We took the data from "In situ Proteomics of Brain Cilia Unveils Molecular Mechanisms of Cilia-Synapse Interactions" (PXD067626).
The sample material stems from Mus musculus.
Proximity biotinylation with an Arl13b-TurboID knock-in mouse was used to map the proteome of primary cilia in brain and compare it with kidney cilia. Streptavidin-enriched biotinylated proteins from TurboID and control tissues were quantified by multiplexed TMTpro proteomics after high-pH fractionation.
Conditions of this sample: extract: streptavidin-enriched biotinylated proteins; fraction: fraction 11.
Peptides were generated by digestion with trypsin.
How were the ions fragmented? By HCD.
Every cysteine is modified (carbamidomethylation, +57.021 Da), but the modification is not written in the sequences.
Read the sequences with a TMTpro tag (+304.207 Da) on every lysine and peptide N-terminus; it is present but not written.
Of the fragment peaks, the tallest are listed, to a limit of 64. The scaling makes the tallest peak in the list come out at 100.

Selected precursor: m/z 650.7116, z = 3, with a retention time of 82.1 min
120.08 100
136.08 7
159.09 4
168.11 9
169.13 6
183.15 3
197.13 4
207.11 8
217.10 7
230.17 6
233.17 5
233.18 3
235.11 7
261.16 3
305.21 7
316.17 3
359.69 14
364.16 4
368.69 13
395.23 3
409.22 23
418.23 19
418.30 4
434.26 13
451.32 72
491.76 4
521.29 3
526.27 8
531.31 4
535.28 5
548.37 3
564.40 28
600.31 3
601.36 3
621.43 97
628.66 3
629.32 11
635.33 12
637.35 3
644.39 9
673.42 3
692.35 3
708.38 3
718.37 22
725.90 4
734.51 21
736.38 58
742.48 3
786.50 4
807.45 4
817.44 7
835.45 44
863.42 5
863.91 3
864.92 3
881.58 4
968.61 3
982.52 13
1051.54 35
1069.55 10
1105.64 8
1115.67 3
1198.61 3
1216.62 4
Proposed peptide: ESNTVFSFLGLK
Certainty: 0.99
Modified residues: only the fixed ones
Molecular formula: C78[13C]14H146N16[15N]4O25
Mass error: +0.5 ppm
Cleavages seen: 11 of 11
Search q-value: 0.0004
Organism: Mus musculus
Measured neutral mass: 1949.113 Da
Residues whose order the peaks leave open: none
Peak labels:
| m/z | ion |
|---|---|
| 120.08 | immonium F |
| 207.11 | internal FS-CO |
| 217.10 | internal FS-H2O |
| 233.17 | internal FL-CO |
| 235.11 | internal FS |
| 261.16 | internal FL |
| 305.21 | whole tag |
| 434.26 | b1 |
| 451.32 | y1 |
| 521.29 | b2 |
| 564.40 | y2 |
| 621.43 | y3 |
| 635.33 | b3 |
| 708.38 | a4 |
| 718.37 | b4-H2O |
| 734.51 | y4 |
| 736.38 | b4 |
| 807.45 | a5 |
| 817.44 | b5-H2O |
| 835.45 | b5 |
| 881.58 | y5 |
| 968.61 | y6 |
| 982.52 | b6 |
| 1051.54 | b7-H2O |
| 1069.55 | b7 |
| 1115.67 | y7 |
| 1198.61 | b8-H2O |
| 1216.62 | b8 |